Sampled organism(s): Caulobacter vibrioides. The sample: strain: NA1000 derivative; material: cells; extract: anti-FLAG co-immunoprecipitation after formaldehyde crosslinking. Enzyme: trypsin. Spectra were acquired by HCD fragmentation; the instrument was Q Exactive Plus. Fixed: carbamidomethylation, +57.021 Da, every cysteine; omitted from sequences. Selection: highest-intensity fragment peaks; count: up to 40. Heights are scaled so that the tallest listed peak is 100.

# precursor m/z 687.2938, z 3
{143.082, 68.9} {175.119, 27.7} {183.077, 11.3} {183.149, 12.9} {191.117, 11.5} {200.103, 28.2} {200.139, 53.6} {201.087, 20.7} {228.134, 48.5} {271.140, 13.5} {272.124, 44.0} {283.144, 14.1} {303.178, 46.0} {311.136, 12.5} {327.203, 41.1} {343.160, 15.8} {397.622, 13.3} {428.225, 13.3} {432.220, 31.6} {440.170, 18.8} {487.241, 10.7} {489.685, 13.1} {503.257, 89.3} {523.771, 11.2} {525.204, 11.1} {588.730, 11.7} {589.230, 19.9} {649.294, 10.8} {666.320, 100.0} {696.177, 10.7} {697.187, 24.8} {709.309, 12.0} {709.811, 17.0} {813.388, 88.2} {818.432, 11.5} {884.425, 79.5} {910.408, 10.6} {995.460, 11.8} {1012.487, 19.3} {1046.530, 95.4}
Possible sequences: {"AAEAQGDPIAAQAFYAEGAR, carrying an iron(III) ion in place of three protons (+52.911 Da) at an undetermined site": "90%"}
Protein: Soluble lytic murein transglycosylase SdpA (sdpA, A0A0H3C7P1) | Protein positions: 386-405 | Species: Caulobacter vibrioides | Neutral mass: 2058.860 Da
Fragment annotation: 143.082 b2 | 175.119 y1 | 183.077 AE-H2O internal | 200.103 AQ internal | 201.087 AE internal | 271.140 AAQ internal | 272.124 b3 | 283.144 FY-CO internal | 303.178 y3 | 311.136 FY internal | 343.160 b4 | 432.220 y4 | 503.257 y5 | 649.294 y6-NH3 | 666.320 y6 | 696.177 b7 | 813.388 y7 | 884.425 y8 | 995.460 y9-NH3 | 1012.487 y9